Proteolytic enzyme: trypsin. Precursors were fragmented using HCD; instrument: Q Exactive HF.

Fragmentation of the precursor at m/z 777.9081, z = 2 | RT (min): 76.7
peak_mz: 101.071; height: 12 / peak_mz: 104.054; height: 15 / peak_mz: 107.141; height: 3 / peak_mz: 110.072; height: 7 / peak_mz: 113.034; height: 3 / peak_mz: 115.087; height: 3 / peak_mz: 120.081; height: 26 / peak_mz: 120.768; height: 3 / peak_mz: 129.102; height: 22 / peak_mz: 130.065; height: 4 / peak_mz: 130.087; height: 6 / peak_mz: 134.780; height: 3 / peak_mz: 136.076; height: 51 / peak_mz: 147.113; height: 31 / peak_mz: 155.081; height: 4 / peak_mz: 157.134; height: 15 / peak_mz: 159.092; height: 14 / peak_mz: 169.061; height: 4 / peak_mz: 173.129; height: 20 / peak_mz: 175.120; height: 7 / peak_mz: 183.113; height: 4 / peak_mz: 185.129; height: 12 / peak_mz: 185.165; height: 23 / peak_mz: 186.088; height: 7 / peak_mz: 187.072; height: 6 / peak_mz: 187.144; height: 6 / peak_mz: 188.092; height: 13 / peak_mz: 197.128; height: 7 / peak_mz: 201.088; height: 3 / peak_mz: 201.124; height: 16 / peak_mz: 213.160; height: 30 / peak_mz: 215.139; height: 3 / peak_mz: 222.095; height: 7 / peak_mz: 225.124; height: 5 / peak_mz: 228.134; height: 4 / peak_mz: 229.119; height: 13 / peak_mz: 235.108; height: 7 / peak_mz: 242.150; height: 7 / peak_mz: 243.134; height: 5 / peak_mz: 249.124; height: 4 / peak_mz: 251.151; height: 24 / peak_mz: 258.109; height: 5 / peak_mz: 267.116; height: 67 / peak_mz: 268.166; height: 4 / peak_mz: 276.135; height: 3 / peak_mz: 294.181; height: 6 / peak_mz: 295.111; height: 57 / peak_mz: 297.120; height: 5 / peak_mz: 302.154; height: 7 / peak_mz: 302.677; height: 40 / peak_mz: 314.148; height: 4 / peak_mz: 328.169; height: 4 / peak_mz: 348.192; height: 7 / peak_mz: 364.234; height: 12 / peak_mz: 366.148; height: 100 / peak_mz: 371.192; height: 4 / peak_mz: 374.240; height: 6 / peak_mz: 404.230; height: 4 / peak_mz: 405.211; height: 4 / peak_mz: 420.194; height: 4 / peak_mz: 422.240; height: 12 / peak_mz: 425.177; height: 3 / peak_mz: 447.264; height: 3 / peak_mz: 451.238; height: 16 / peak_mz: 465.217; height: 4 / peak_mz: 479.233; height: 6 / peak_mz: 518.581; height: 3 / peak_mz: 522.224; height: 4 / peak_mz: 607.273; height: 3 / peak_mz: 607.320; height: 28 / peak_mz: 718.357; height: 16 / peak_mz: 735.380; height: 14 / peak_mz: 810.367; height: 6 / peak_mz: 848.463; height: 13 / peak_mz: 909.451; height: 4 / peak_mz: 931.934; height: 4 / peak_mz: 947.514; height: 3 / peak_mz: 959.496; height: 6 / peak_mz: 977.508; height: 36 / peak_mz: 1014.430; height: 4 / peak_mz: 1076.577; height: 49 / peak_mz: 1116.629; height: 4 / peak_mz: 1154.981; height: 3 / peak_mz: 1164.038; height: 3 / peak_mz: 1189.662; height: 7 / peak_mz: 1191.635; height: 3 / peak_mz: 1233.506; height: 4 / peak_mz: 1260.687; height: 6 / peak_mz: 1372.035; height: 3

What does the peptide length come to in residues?
13 residues in total.

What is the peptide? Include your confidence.
MYAIVEIQGQQFK
Confidence in the match: very high, 99%
Could also be: -

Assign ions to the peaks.
mz,ion
366.148,b3
267.116,a2
295.111,b2
136.076,Y immonium
1076.577,y9
977.508,y8
147.113,y1
213.160,int. IV
607.320,y5
120.081,F immonium
185.165,int. IV-CO
129.102,y1-H2O
201.124,int. VE-CO
451.238,a4
718.357,y6-NH3
157.134,int. AI-CO
104.054,M immonium
735.380,y6
848.463,y7
229.119,int. VE
422.240,y3
185.129,int. AI
101.071,Q immonium
348.192,int. YAI
235.108,int. YA
186.088,int. QG
1189.662,y10
242.150,int. IQ
130.087,y1-NH3
479.233,b4
1260.687,y11
959.496,y8-H2O
294.181,y2
225.124,int. EI-H2O
243.134,int. EI
405.211,y3-NH3
404.230,y3-H2O
371.192,int. EIQ
314.148,int. QGQ
447.264,int. YAIV
215.139,int. EI-CO
276.135,int. QF